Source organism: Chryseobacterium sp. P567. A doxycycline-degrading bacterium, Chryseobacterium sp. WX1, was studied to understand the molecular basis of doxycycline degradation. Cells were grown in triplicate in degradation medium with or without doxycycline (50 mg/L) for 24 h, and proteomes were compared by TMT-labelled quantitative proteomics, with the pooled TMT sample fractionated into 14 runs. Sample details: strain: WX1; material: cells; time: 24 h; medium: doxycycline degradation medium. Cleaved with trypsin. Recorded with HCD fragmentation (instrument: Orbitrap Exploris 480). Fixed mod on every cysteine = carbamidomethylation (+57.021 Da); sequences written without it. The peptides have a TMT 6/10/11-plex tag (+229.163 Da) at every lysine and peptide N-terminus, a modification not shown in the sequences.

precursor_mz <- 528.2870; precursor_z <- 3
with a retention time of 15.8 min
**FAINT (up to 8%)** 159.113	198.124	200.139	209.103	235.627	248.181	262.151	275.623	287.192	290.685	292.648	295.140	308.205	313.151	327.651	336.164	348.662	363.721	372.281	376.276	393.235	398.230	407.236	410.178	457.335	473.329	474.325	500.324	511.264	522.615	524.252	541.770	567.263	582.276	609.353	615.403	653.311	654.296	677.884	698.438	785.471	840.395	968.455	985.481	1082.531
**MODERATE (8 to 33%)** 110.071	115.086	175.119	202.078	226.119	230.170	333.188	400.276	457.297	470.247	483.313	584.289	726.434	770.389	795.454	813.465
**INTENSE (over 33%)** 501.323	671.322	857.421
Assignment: GITPQSVSNHASR
Estimated confidence: 0.99
Formula: C63[13C]4H112N21[15N]O22
Precursor mass error: -2.2 ppm
Matched intensity: 77%
Bonds covered: 12 of 12
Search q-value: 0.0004
Neutral mass: 1581.839 Da
Identified fragments: {"110.071": "H immonium", "175.119": "y1", "198.124": "int(PQ-CO)", "209.103": "int(HA)", "226.119": "int(PQ)", "230.170": "intact tag", "235.627": "y4 2+", "262.151": "y2", "287.192": "b1", "292.648": "y5 2+", "295.140": "int(PQS-H2O)", "313.151": "int(PQS)", "327.651": "y6-NH3 2+", "333.188": "y3", "336.164": "y6 2+", "372.281": "a2", "400.276": "b2", "410.178": "int(SNHA)", "470.247": "y4", "473.329": "a3", "483.313": "b3-H2O", "501.323": "b3", "522.615": "p-NH3 3+", "541.770": "y10 2+", "567.263": "y5-NH3", "584.289": "y5", "653.311": "y6-H2O", "654.296": "y6-NH3", "671.322": "y6", "698.438": "a5", "726.434": "b5", "770.389": "y7", "785.471": "a6", "795.454": "b6-H2O", "813.465": "b6", "840.395": "y8-NH3", "857.421": "y8", "968.455": "y9-NH3", "985.481": "y9", "1082.531": "y10"}